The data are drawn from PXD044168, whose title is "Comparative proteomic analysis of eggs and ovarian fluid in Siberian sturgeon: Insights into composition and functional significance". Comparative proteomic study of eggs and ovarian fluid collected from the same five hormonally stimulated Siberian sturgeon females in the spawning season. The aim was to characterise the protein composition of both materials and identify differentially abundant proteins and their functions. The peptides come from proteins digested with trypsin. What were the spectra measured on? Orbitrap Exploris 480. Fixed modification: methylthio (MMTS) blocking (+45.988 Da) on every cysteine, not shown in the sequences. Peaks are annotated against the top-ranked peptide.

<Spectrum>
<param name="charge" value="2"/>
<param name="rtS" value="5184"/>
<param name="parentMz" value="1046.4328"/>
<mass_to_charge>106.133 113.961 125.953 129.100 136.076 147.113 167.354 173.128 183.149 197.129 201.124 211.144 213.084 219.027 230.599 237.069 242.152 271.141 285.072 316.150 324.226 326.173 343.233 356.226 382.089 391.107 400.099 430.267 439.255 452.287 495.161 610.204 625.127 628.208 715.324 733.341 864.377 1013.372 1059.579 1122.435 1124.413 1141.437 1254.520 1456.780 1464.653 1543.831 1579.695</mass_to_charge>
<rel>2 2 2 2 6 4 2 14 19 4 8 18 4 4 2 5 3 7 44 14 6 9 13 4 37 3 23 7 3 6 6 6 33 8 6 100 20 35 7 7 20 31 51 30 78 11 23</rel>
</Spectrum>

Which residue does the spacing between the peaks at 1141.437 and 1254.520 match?
It works out to 113.083, which fits leucine or isoleucine (L/I) (residue mass 113.084).

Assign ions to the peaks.
147.11 (y(1)), 343.23 (y(3)), 430.27 (y(4)), 733.34 (y(7)), 864.38 (y(8)), 1013.37 (y(9)), 1141.44 (y(10)), 1254.52 (y(11)), 1464.65 (y(13)), 1579.70 (y(14)), 400.10 (b(3)), 628.21 (b(5)), 715.32 (y(7)-18), 1124.41 (y(10)-17), 382.09 (b(3)-18), 610.20 (b(5)-18), 285.07 (a(2)), 173.13 (internal-SI-28), 183.15 (internal-PI-28), 197.13 (internal-PV), 201.12 (internal-SI), 211.14 (internal-PI), 242.15 (internal-LQ), 316.15 (internal-SID), 324.23 (internal-PIL), 326.17 (internal-IDP), 439.26 (internal-IDPI), 452.29 (internal-PILQ), 136.08 (immonium Y)

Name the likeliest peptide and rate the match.
  CYSIDPILQCMPGCSPVK	99%

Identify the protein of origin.
Guanylate cyclase (EOD39_8564, A0A662YZ26, Acipenser ruthenus), residues 2660 to 2677; number of other genes with the same peptide: 1.